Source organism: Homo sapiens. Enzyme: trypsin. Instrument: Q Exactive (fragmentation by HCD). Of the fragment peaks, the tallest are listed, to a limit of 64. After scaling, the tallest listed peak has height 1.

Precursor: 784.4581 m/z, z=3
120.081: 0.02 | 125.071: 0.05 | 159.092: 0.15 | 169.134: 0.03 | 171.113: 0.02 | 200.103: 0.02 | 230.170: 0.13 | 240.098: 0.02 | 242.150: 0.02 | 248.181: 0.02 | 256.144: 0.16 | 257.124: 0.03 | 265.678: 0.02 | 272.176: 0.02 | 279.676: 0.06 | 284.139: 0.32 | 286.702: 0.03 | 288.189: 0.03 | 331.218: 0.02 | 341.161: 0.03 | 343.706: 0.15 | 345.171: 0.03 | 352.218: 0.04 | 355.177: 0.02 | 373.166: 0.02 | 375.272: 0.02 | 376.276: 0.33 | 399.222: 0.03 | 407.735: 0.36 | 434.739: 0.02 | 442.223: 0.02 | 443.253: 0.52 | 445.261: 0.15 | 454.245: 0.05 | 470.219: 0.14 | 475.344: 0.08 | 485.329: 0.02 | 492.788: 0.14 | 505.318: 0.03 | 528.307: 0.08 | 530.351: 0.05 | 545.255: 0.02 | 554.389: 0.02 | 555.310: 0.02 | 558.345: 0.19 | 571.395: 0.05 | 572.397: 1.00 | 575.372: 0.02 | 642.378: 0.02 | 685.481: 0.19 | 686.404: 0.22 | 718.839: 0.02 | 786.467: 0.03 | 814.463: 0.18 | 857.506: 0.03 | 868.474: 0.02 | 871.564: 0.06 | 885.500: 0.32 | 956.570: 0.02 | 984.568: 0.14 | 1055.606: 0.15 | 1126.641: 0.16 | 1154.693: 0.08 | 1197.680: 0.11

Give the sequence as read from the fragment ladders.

Taking the precursor at m/z 784.4581 with its charge of 3+, we get a neutral mass of 2350.352 Da.

The y ladder begins at 19.018 (water plus a proton) and is read from the C-terminus:
y1 376.276: +357.258 = K(+229.16)
y2 475.344: +99.068 = V
y3 572.397: +97.053 = P
y4 685.481: +113.084 = L/I
y5 871.564: +186.083 = W
y7 1154.693: +283.129 = a gap (could be P + W, in either order)
The last y ion falls 1196.67 short of MH+, which corresponds to a gap, not read here

In the b series, reading runs from the N-terminus and begins at a proton (1.007):
b1 331.218: +330.211 = T with the terminal +229.16
b2 445.261: +114.043 = N
b3 558.345: +113.084 = L/I
b4 686.404: +128.059 = Q
b5 814.463: +128.059 = Q
b6 885.500: +71.037 = A
b7 984.568: +99.068 = V
b8 1055.606: +71.038 = A
b9 1126.641: +71.035 = A
b10 1197.680: +71.039 = A

The steps fix [TMT6plex]-TNLQQAVAAA<283.129>WLPVK[TMT6plex], where a mass stands for residues that they leave open. L = Leu or Ile.

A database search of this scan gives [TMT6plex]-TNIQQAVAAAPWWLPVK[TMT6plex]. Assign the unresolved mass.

The gap of 283.129 is PW, calculated 283.132.
Peptide mass: 2350.357 Da (calculated).

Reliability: very strong, 99%
Matched peaks: y3 (572.397); y1 (376.276); PW internal (284.139); b6 (885.500); b4 (686.404); b3 (558.345); y4 (685.481); b5 (814.463); b9 (1126.641); PW-CO internal (256.144); b8 (1055.606); b2 (445.261); Imm-W (159.092); b7 (984.568); PWW internal (470.219); whole tag (230.170); b10 (1197.680); y2 (475.344); y7 (1154.693); y5 (871.564); a3 (530.351); y3++ (286.702); a6 (857.506); QQ internal (257.124); WW-CO internal (345.171); a5 (786.467); AV internal (171.113); a7 (956.570); IQ internal (242.150); WW internal (373.166); b1 (331.218); QA internal (200.103); APW internal (355.177); b6-NH3 (868.474); y3-H2O (554.389)